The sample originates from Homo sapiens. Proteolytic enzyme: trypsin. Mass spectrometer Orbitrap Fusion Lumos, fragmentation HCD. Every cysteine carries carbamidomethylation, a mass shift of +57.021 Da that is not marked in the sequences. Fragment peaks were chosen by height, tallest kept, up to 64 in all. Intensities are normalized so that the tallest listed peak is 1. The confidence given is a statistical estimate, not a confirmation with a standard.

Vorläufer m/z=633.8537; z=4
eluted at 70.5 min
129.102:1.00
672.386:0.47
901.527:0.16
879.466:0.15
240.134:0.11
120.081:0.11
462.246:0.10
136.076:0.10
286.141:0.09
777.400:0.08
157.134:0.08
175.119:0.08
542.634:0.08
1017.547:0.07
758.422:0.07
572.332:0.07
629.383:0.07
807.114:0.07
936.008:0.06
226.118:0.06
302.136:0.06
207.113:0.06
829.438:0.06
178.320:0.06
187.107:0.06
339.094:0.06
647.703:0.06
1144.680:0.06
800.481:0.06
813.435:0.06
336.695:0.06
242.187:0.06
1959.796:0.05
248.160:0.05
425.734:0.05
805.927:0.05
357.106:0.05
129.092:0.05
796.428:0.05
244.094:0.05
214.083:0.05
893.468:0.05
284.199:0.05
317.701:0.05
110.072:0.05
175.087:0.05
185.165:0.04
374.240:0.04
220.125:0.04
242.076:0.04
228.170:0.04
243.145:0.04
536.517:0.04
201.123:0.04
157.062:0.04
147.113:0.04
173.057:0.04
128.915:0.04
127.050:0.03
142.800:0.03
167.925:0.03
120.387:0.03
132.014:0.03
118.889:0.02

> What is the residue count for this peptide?
20 residues in total.

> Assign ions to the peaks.
mz,ion
136.08,imm Y
175.12,y1
242.19,b2
336.70,y5++
462.25,y3
572.33,y9++
672.39,y5
800.48,y6
807.11,y19+++
813.44,y13-NH3++
879.47,y14++
901.53,y7
936.01,y15++
1017.55,y16++

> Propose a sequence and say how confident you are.
  IKEKYIDQEELNKTKPIWTR (99%)

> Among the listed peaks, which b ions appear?
b2.

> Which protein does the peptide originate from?
Heat shock protein HSP 90-alpha (HSP90AA1, P07900), residues 280 to 299; number of other genes with the same peptide: 2.

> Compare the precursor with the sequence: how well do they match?
The error is +4.3 ppm, given a calculated m/z of 633.8510.

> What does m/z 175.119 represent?
The signal at m/z 175.119 is annotated y1: the last residue (R), charge 1+.